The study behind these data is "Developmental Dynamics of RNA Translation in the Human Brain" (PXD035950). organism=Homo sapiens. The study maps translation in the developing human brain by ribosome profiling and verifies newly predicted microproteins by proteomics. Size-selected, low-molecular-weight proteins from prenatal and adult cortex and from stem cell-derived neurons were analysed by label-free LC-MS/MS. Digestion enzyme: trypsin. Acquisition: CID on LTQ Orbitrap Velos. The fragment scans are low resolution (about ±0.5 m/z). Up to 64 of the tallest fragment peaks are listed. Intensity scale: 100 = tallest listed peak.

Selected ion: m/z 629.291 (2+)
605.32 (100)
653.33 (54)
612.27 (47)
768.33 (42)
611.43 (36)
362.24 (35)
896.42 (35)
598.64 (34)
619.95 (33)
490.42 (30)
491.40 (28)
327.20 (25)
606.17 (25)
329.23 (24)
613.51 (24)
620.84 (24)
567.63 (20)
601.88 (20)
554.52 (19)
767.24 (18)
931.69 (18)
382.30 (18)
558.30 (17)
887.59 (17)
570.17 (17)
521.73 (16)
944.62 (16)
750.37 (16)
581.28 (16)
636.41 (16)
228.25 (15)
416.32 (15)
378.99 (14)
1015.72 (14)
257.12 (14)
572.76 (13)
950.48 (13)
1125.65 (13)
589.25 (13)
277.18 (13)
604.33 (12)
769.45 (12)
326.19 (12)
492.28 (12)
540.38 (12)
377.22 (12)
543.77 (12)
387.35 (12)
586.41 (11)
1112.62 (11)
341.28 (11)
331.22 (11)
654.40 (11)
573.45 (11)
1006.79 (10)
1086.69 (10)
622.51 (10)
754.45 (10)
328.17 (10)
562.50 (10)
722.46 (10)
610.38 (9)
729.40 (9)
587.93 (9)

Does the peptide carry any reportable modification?
No, nothing to report.

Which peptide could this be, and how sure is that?
INVYYNEATGN
Confidence: high, 99%

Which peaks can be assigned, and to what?
605.32 y6
653.33 b5
768.33 y7
362.24 y4
896.42 b7
619.95 precursor-H2O++
490.42 b4
327.20 b3
606.17 y6 M+1
750.37 b6-NH3 or y7-H2O
636.41 b5-NH3
228.25 b2
950.48 b8-NH3
1125.65 b10
769.45 y7 M+1
654.40 b5 M+1

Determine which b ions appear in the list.
b2, b3, b4, b5, b7 and b10.

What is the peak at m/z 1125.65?
The peak at m/z 1125.65 is the ion b10, which here means the first 10 residues (INVYYNEATG), charge 1+.

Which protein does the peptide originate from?
Tubulin beta-2B chain (TUBB2B, Q9BVA1), residues 47 to 57.

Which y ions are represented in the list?
y4, y6 and y7.